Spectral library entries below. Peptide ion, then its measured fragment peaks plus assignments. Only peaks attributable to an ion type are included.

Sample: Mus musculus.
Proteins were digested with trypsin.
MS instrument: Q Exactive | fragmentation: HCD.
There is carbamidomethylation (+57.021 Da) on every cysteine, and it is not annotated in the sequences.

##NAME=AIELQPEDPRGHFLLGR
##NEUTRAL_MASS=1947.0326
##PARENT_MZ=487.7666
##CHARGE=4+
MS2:
157.134 : 33% (a2); 175.119 : 3% (y1); 185.129 : 10% (b2); 199.108 : 2% (internal-PE-CO); 215.140 : 12% (internal-IE-CO); 225.124 : 7% (internal-IE-H2O)
227.103 : 1% (internal-PE); 242.151 : 4% (internal-LQ); 243.134 : 4% (internal-IE); 314.172 : 5% (b3); 342.130 : 8% (internal-PED); 345.225 : 5% (y3)
351.542 : 11% (y9³⁺); 353.182 : 4% (internal-ELQ-H2O); 371.194 : 2% (internal-ELQ); 448.244 : 3% (internal-PRGH); 458.309 : 5% (y4); 465.250 : 8% (y12³⁺)
518.302 : 4% (y9-NH3²⁺); 526.810 : 100% (y9²⁺); 584.325 : 2% (y10²⁺); 605.379 : 2% (y5); 648.846 : 2% (y11²⁺); 688.859 : 2% (y12-NH3²⁺)
697.372 : 36% (y12²⁺); 752.891 : 4% (y13-NH3²⁺); 761.400 : 3% (y13²⁺)
END
Confidence in the match: high

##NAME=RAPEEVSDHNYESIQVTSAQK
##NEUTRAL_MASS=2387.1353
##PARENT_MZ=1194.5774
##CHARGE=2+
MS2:
228.146 : 3% (b2); 257.162 : 2% (y2-H2O); 275.173 : 3% (y2); 346.210 : 3% (y3); 433.241 : 16% (y4); 454.241 : 5% (b4)
534.289 : 29% (y5); 583.285 : 9% (b5); 633.361 : 14% (y6); 682.355 : 8% (b6); 744.402 : 3% (y7-NH3); 757.831 : 3% (b13²⁺)
761.423 : 19% (y7); 874.503 : 3% (y8); 878.403 : 24% (b15²⁺); 884.411 : 63% (b8); 927.933 : 15% (b16²⁺); 961.536 : 15% (y9)
969.451 : 8% (b17-H2O²⁺); 978.459 : 3% (b17²⁺); 1012.977 : 10% (b18-H2O²⁺); 1021.468 : 8% (b9); 1048.495 : 19% (b19-H2O²⁺); 1057.500 : 8% (b19²⁺)
1090.575 : 8% (y10); 1108.029 : 3% (y20-NH3²⁺); 1113.023 : 3% (b20-NH3²⁺); 1121.531 : 26% (b20²⁺); 1135.526 : 4% (b10); 1185.580 : 51% (parent-H2O²⁺)
1186.069 : 100% (parent-NH3²⁺); 1253.631 : 7% (y11); 1298.580 : 3% (b11); 1367.682 : 4% (y12); 1427.605 : 14% (b12); 1504.740 : 35% (y13)
1627.745 : 20% (b14); 1755.781 : 8% (b15); 1854.853 : 17% (b16); 1955.922 : 5% (b17); 2113.990 : 4% (b19)
END
Confidence in the match: high